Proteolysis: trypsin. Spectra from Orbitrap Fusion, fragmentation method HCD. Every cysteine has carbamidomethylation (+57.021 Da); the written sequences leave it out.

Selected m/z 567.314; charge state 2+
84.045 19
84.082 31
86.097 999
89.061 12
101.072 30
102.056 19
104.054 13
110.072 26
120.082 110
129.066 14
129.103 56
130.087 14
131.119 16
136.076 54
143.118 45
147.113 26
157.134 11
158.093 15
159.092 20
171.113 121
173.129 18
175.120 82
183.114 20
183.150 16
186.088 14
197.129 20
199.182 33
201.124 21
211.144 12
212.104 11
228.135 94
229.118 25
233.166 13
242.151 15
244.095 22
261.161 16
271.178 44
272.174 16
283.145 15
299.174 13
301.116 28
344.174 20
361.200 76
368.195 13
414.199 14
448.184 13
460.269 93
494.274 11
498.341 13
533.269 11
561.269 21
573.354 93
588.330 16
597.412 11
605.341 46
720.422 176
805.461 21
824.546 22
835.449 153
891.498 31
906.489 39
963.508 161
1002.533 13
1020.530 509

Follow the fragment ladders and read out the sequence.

The precursor has m/z 567.314 and charge 2+, which gives a neutral mass of 1132.613 Da.

y series, reading in from the C-terminus, initial value water plus a proton (19.018):
y1 175.120: +156.102 = R
y2 361.200: +186.080 = W
y3 460.269: +99.069 = V
y4 573.354: +113.085 = L/I
y5 720.422: +147.068 = F
y6 835.449: +115.027 = D
y7 906.489: +71.040 = A
y8 963.508: +57.019 = G
y9 1020.530: +57.022 = G
Going from the last y ion to the whole peptide (MH+): 113.09 = L/I

Reading from the N-terminal end, the b series starts at a proton (1.007):
b2 171.113: +170.106 = a mass that would fit A + V, or G + L/I
b3 228.135: +57.022 = G
b4 299.174: +71.039 = A
b5 414.199: +115.025 = D
b6 561.269: +147.070 = F

Spectrum assigned to IGGADFLVWR (calc. 1132.603 Da). The mass differences alone cannot distinguish L from I.

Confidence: near certain, 99%
Fragment ions:
ion	m/z
Imm-L/I	86.097
GA-CO internal	101.072
Imm-F	120.082
GA internal	129.066
a2+	143.118
y1-NH3+	158.093
Imm-W	159.092
b2+	171.113
y1+	175.120
GGA internal	186.088
b3+	228.135
FL-CO internal	233.166
GAD internal	244.095
FL internal	261.161
a4+	271.178
b4+	299.174
GGAD internal	301.116
y2-NH3+	344.174
y2+	361.200
b5+	414.199
y3+	460.269
b6+	561.269
y4+	573.354
y5+	720.422
y6+	835.449
y7+	906.489
y8+	963.508
y9+	1020.530